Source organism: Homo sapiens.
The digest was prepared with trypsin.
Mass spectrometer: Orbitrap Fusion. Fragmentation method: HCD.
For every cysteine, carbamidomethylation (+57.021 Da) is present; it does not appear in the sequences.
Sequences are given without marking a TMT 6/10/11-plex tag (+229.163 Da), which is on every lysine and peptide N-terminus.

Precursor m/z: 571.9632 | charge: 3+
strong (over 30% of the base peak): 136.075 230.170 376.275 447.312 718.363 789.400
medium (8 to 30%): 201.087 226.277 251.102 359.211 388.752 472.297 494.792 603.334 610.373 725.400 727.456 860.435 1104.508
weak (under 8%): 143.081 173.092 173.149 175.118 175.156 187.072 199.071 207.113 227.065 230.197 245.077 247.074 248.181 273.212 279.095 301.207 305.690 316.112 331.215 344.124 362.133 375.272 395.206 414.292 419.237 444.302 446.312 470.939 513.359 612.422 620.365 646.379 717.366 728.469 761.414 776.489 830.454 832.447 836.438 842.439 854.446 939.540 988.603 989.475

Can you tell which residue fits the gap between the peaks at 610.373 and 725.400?
Gap: 115.027 | Match: aspartate (D) | Residue mass: 115.027

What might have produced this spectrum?
EIMDAAEDYAK 99%

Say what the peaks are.
376.28 is y1, 447.31 is y2, 610.37 is y3, 305.69 is y3²⁺, 725.40 is y4, 854.45 is y5, 359.21 is b1, 472.30 is b2, 603.33 is b3, 718.36 is b4, 789.40 is b5, 860.44 is b6, 989.48 is b7, 1104.51 is b8, 836.44 is y5-H2O, 331.22 is a1, 444.30 is a2, 143.08 is internal-AA, 173.09 is internal-AE-CO, 187.07 is internal-DA, 201.09 is internal-AE, 227.07 is internal-ED-H2O, 245.08 is internal-ED, 247.07 is internal-MD, 251.10 is internal-DY-CO, 279.10 is internal-DY, 316.11 is internal-AED, 136.08 is immonium Y, 230.17 is intact tag

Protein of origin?
Aspartate--tRNA ligase, cytoplasmic (DARS1, P14868), residues 16 to 26.

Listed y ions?
y1, y2, y3, y4 and y5.

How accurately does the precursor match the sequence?
The calculated m/z is 571.9638, so the error is -1.1 ppm.